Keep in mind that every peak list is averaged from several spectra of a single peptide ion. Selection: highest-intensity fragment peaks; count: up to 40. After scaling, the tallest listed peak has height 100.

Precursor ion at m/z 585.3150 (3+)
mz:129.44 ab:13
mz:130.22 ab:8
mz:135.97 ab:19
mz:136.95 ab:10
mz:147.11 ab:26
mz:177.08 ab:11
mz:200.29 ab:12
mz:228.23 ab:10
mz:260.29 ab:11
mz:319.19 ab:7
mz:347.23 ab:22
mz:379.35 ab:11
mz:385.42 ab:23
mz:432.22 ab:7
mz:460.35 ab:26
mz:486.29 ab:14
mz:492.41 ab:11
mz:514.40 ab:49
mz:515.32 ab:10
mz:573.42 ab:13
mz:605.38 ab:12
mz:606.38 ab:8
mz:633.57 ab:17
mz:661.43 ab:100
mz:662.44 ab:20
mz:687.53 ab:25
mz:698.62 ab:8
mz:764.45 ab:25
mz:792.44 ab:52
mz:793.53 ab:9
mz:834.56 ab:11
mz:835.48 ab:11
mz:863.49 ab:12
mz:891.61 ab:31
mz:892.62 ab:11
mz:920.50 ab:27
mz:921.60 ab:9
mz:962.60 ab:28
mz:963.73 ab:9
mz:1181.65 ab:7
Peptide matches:
1) RLDEFMAGFNIISLK (99%)
Mods: none
Order taken from the database: R1-L2
Fragment assignments: 661.43: b5; 792.44: b6; 514.40: b4; 891.61: y8; 962.60: y9; 920.50: b8; 460.35: y4; 147.11: y1; 764.45: a6; 687.53: y6; 385.42: b3; 347.23: y3; 662.44: b5 13C; 135.97: b2²⁺; 486.29: a4; 573.42: y5; 863.49: b7; 834.56: y7; 892.62: y8 13C; 260.29: y2; 515.32: b4 13C; 963.73: y9 13C; 921.60: b8 13C; 793.53: b6 13C; 1181.65: b10; 432.22: b7²⁺

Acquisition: The sample was obtained from Zea mays. Which fragmentation method? HCD. Fragment masses are of low resolution, good to about 0.5 m/z.